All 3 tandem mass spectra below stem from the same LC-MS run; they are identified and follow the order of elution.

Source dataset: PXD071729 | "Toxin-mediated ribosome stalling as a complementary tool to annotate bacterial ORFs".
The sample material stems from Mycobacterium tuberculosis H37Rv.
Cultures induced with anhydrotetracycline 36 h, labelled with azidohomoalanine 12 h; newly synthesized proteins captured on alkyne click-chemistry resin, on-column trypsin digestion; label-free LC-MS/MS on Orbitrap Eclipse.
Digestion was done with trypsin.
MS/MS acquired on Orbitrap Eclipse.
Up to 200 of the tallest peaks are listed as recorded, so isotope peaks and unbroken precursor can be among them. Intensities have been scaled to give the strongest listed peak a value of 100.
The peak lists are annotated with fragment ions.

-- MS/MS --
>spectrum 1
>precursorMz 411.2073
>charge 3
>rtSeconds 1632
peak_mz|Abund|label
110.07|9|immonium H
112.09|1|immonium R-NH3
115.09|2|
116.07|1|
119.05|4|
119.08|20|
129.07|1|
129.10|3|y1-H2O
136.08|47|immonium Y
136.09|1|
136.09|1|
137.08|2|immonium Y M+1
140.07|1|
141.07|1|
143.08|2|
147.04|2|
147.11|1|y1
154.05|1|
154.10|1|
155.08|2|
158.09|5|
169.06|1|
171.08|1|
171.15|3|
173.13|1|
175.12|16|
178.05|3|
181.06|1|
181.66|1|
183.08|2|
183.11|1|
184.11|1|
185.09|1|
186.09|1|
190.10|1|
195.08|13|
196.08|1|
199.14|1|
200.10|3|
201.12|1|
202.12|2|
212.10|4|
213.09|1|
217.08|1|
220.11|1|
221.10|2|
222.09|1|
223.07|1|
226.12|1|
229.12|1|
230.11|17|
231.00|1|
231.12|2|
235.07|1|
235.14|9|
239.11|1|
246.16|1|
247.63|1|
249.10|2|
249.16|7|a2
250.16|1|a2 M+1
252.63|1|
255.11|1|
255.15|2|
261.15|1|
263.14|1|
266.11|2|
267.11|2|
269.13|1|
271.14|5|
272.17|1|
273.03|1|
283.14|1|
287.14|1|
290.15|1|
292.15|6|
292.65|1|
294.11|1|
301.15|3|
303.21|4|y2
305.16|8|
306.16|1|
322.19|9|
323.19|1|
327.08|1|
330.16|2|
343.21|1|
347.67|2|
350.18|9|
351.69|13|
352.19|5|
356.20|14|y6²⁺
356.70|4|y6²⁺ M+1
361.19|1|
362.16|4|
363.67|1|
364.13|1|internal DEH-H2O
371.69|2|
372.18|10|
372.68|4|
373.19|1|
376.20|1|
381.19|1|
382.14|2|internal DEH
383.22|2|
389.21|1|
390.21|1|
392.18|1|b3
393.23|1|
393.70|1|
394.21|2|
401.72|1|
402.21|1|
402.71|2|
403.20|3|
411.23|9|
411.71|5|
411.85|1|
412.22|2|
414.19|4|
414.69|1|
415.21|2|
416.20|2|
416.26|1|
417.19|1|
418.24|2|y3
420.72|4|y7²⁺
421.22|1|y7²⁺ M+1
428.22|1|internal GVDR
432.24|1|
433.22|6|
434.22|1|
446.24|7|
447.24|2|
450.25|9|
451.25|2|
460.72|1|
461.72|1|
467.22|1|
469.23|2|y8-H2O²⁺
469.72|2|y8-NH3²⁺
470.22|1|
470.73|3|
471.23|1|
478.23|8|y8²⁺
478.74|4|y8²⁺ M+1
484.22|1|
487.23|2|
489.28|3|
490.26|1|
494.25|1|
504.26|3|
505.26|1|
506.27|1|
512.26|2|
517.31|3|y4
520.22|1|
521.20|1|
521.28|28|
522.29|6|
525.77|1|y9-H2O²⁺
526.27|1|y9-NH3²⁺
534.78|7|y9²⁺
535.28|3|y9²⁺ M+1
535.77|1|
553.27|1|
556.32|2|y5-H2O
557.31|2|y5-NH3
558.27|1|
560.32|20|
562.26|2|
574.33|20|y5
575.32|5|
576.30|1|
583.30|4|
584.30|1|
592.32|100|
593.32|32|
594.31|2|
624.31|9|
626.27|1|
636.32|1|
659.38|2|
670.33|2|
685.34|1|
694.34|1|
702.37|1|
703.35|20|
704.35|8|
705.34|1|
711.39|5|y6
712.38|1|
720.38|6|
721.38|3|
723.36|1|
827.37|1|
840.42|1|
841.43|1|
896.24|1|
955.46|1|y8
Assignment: YLDEHGVDRK [0.99]
PTMs: none | Mass error: +0.6 ppm | Matched intensity: 21% | Protein: Aconitate hydratase A (acn, O53166) | Protein positions: 737-746 | Species: Mycobacterium tuberculosis | Order not shown by the fragments: none
Likely co-fragmented peptide: TQAAQFR, charge 2, m/z 411.22; its peaks: 175.12: y1; 230.11: b2; 301.15: b3; 322.19: y2; 450.25: y3; 521.28: y4; 592.32: y5; 720.38: y6

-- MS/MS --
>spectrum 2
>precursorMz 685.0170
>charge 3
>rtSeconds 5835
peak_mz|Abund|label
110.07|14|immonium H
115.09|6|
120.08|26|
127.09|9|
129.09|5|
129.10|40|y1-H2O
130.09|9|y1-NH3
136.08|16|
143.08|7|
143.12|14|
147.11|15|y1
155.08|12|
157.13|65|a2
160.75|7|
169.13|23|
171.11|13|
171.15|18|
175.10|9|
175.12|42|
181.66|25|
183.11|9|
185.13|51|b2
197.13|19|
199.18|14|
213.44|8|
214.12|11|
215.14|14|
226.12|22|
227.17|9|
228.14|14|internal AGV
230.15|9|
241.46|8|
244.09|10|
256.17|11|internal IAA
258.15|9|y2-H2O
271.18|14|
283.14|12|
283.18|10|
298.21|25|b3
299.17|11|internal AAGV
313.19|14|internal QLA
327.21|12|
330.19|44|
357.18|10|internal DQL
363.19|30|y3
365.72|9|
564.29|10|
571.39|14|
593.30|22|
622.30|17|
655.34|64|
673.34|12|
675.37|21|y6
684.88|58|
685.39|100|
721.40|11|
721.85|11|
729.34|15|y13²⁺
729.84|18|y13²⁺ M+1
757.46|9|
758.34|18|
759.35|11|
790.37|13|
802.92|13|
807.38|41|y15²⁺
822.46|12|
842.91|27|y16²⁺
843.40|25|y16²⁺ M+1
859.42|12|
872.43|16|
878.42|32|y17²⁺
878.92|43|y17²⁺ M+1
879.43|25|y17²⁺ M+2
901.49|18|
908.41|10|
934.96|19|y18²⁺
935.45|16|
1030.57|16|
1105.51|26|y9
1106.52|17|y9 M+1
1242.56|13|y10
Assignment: ALIAAGVAGSHWEDQLASEK [0.99]
PTMs: none | Mass error: +0.8 ppm | Matched intensity: 40% | Protein: Isocitrate lyase (icl, P9WKK7) | Protein positions: 170-189 | Species: Mycobacterium tuberculosis | Order not shown by the fragments: A1-L2, G6-V7, A8-S10, W12-D14, Q15-A17, S18-E19

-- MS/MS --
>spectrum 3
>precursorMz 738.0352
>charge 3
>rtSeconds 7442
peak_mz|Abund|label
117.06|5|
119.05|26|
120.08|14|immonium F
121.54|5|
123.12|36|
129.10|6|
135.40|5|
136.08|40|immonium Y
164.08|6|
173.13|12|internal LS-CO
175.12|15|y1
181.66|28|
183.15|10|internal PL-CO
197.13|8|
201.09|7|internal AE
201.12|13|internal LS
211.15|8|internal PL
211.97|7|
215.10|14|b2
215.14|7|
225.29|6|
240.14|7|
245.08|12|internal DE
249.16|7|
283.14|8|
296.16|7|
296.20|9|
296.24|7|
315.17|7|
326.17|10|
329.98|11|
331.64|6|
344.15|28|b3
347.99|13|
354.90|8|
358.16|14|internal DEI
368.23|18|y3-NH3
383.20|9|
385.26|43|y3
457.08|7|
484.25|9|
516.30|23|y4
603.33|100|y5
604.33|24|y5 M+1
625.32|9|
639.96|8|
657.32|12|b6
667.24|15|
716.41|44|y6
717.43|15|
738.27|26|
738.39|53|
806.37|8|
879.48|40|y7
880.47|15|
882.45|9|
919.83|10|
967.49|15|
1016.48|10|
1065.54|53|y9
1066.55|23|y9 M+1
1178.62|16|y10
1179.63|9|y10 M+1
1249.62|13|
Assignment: VDEIAEFTELGEYLSMPLR [0.99]
PTMs: none | Mass error: +3.1 ppm | Matched intensity: 55% | Protein: Probable O-antigen/lipopolysaccharide transport ATP-binding protein ABC transporter RfbE (rfbE, P72047) | Protein positions: 138-156 | Species: Mycobacterium tuberculosis | Order not shown by the fragments: V1-D2, I4-E6, F7-E9, G11-E12, P17-L18